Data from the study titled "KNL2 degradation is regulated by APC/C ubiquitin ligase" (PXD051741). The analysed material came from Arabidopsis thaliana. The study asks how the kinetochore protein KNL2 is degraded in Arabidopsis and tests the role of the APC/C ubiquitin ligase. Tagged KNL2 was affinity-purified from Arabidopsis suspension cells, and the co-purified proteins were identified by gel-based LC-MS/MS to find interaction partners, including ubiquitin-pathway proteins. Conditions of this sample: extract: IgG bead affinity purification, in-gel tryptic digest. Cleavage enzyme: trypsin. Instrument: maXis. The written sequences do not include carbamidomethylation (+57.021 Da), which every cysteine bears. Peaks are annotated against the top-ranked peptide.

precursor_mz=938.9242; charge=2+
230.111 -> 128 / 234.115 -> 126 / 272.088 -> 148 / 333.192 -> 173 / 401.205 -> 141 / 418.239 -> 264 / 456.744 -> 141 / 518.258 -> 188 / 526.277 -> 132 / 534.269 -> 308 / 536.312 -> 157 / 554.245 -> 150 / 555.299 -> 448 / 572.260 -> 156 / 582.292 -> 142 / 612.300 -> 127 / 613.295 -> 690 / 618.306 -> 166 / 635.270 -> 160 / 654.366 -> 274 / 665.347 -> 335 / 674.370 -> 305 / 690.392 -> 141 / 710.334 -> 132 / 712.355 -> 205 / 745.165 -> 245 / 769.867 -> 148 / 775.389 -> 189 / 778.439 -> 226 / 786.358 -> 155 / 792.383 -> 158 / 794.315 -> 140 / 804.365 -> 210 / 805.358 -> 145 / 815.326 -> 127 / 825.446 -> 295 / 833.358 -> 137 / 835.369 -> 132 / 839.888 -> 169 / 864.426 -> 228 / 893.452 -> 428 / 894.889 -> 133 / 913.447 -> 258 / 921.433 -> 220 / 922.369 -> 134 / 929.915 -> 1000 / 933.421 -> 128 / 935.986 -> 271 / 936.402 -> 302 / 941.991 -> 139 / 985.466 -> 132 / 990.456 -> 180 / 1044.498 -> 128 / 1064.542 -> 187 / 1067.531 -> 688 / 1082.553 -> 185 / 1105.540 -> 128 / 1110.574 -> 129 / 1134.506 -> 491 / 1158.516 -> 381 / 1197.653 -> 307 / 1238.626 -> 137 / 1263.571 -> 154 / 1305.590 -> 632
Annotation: y4 (418.24); y5 (555.30); y6 (654.37); y10 (1158.52); y11 (1305.59); b5 (572.26); b5-H2O (554.25); prec-H2O²⁺ (929.92)
Possible peptides:
#1 EAEEIFDEMEVHGVSR | 90%
PTMs: none | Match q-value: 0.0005 | Neutral mass: 1875.834 Da | Residues whose order the peaks leave open: E1-I5, D7-E10, G13-R16